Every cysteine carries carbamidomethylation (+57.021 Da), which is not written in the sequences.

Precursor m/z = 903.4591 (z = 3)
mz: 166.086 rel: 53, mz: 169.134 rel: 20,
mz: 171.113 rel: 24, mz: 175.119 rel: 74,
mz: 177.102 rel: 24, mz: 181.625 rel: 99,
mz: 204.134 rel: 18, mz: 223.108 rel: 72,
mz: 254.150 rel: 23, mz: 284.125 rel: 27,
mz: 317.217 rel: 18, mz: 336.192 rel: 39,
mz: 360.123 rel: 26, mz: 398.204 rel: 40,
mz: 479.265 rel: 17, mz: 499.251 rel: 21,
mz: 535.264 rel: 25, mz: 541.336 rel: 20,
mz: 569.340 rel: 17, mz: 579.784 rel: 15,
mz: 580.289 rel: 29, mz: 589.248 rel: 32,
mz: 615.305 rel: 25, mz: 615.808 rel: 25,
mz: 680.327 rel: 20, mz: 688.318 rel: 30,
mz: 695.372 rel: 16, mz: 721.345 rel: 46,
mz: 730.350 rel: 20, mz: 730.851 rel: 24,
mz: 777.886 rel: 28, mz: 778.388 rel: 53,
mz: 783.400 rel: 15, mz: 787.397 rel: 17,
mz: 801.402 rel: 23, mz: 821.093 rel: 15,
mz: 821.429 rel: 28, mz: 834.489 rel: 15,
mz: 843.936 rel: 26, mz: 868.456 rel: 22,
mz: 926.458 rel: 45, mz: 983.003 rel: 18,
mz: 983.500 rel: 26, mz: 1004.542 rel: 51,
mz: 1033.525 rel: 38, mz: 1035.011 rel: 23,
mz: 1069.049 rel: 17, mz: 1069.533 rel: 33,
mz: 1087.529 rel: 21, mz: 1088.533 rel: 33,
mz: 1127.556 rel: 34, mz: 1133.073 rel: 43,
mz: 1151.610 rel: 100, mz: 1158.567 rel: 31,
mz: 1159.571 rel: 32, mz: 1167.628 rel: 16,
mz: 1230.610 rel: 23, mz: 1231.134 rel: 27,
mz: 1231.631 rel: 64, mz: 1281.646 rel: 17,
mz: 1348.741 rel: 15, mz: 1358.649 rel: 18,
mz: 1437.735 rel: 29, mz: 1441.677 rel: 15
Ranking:
1) TGPAATTLSDTAAAETLIDSSEVAVIGF	90%
Mods: none | Matched intensity: 18% | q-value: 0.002 | Observed mass: 2707.355 Da | Cleavage: one end was not made by the enzyme | Stretches of unproven order: T1-A5, T7-A12, A14-E15, T16-V25
Marked peaks: 166.086 (y1), 223.108 (y2), 336.192 (y3), 398.204 (b5), 499.251 (b6), 695.372 (b8-18), 1087.529 (b12), 1158.567 (b13), 1159.571 (b13 13C), 1358.649 (b15), 1441.677 (b16-18)

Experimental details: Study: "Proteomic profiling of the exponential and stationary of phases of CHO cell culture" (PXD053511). Derived from Cricetulus griseus. The sample: strain: CHO-K1GS (non-antibody producing); material: cell pellet; medium: CD FortiCHO with 4 mM L-glutamine; treatment: cycloheximide before harvest; dose: 100 µg/ml for 5 min; time: 96 h (exponential phase). Protein cleavage by trypsin. Spectra were acquired by HCD fragmentation; the instrument was Orbitrap Eclipse.